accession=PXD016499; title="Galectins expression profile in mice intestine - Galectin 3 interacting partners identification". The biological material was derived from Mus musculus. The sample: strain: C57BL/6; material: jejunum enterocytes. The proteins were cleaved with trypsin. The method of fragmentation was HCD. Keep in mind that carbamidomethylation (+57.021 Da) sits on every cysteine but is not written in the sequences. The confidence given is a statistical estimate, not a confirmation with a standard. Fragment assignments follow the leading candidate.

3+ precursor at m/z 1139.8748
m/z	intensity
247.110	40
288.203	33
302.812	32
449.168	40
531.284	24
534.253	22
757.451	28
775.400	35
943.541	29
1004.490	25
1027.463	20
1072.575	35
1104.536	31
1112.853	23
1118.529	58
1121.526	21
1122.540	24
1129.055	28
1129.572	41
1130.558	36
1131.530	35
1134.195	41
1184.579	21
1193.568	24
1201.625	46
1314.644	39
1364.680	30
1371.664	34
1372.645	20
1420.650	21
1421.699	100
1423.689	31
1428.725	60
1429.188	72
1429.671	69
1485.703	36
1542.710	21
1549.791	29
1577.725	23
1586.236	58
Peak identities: y2 288.20 | y4 531.28 | y6 757.45 | y7 943.54 | y8 1072.58 | y9 1201.63 | y10 1364.68 | y11 1421.70 | y12 1549.79 | y12^2+ 775.40 | y18^2+ 1129.06 | y21^2+ 1314.64 | y22^2+ 1371.66 | y26^2+ 1586.24 | b2 247.11 | b4 449.17 | b18^2+ 1027.46 | y9-NH3 1184.58 | y26-NH3^2+ 1577.73 | prec-NH3^3+ 1134.20
Top candidate: M(ox)VSDINNGWQHLEQAEKGYEEWLLNEIR
Match confidence: 0.99
Other candidates: none
Elemental formula: C150H225N41O49S
Monoisotopic mass: 3416.6096 Da
Precursor mass error: -2.0 ppm
Share of listed intensity explained: 51%
Bond coverage: 14 of 27
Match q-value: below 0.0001
Source protein: Alpha-actinin-4 (Actn4, P57780)
Location: 380-407
Species: Mus musculus